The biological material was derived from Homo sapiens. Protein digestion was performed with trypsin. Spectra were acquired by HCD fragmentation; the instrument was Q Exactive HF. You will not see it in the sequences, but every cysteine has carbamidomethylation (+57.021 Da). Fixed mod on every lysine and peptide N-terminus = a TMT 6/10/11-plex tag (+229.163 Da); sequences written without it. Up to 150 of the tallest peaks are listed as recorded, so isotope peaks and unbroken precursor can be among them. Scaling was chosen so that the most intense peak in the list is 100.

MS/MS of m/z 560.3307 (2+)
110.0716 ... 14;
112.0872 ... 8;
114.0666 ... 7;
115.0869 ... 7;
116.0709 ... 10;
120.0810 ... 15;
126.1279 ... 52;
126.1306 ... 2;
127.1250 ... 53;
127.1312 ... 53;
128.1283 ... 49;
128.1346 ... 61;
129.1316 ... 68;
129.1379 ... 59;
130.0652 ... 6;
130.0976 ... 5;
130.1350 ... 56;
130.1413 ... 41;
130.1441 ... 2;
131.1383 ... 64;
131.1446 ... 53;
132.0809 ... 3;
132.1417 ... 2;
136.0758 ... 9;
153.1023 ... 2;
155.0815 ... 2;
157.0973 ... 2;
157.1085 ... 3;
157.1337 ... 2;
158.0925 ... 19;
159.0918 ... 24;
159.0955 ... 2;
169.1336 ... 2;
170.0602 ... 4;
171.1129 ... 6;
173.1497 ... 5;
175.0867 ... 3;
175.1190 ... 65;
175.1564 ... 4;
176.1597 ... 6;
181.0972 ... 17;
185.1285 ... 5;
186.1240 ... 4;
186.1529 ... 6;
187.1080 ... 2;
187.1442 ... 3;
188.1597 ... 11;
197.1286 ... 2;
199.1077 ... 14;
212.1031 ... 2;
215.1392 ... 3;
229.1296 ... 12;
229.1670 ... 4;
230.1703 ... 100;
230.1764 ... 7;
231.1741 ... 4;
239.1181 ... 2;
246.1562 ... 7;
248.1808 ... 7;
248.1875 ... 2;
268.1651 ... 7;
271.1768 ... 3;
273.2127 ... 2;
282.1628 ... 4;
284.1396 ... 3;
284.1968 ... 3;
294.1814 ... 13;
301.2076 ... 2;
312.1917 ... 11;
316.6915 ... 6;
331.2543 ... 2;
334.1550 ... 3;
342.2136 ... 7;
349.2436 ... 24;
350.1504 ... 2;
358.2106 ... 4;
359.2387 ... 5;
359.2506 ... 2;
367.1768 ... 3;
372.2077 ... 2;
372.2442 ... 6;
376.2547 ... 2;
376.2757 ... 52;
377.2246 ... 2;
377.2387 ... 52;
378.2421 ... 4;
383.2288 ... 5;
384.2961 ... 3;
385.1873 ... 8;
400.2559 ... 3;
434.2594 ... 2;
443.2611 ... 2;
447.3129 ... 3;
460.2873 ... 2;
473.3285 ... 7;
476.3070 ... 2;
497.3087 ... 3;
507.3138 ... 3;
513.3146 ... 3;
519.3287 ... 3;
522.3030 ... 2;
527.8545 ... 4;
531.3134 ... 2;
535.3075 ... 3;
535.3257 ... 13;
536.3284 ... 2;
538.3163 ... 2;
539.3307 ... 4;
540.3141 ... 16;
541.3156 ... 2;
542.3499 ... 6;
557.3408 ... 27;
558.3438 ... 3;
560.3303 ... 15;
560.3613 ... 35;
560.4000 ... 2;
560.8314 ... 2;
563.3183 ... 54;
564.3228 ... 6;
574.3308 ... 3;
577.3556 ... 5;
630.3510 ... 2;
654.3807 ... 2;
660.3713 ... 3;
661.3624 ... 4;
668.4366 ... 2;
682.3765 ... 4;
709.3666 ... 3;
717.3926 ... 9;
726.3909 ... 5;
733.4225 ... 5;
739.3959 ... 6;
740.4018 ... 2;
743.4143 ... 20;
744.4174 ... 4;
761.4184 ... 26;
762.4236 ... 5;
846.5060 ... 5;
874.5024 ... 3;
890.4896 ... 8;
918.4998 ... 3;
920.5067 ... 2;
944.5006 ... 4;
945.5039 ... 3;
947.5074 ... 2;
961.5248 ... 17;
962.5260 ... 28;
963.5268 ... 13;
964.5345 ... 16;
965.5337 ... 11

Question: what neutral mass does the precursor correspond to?
Take the m/z, subtract 1.00728, multiply what remains by 2, and you get 1118.647 Da.

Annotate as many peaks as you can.
175.12 [y1] | 246.16 [y2] | 359.24 [y3] | 460.29 [y4] | 557.34 [y5] | 743.41 [y6] | 377.24 [b1] | 563.32 [b2] | 660.37 [b3] | 761.42 [b4] | 874.50 [b5] | 157.11 [y1-H2O] | 158.09 [y1-NH3] | 229.13 [y2-NH3] | 342.21 [y3-NH3] | 443.26 [y4-NH3] | 539.33 [y5-H2O] | 540.31 [y5-NH3] | 726.39 [y6-NH3] | 349.24 [a1] | 535.33 [a2] | 733.42 [a4] | 846.51 [a5] | 560.33 [parent²⁺] | 157.13 [IA-CO internal] | 171.11 [PT-CO internal] | 181.10 [PT-H2O internal] | 185.13 [IA internal] | 187.14 [TI-CO internal] | 197.13 [TI-H2O internal] | 199.11 [PT internal] | 215.14 [TI internal] | 284.14 [WP internal] | 294.18 [PTI-H2O internal] | 312.19 [PTI internal] | 367.18 [WPT-H2O internal] | 383.23 [PTIA internal] | 385.19 [WPT internal] | 112.09 [imm. R-NH3] | 120.08 [imm. F] | 159.09 [imm. W] | 230.17 [cleaved tag] | 126.13 [tag reporter] | 126.13 [tag reporter] | 127.13 [tag reporter] | 127.13 [tag reporter] | 128.13 [tag reporter] | 128.13 [tag reporter] | 129.13 [tag reporter] | 129.14 [tag reporter] | 130.14 [tag reporter] | 130.14 [tag reporter] | 130.14 [tag reporter] | 131.14 [tag reporter] | 131.14 [tag reporter] | 132.14 [tag reporter isotope] | 159.10 [y1-NH3 isotope] | 231.17 [cleaved tag isotope] | 378.24 [b1 isotope] | 536.33 [a2 isotope] | 541.32 [y5-NH3 isotope] | 558.34 [y5 isotope] | 560.83 [parent²⁺ isotope] | 564.32 [b2 isotope] | 744.42 [y6 isotope] | 762.42 [b4 isotope]

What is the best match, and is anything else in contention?
FWPTIAR, firm

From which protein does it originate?
Glycine dehydrogenase (decarboxylating), mitochondrial (GLDC, P23378), residues 982 to 988.

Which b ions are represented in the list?
b1, b2, b3, b4 and b5.

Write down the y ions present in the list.
y1, y2, y3, y4, y5 and y6.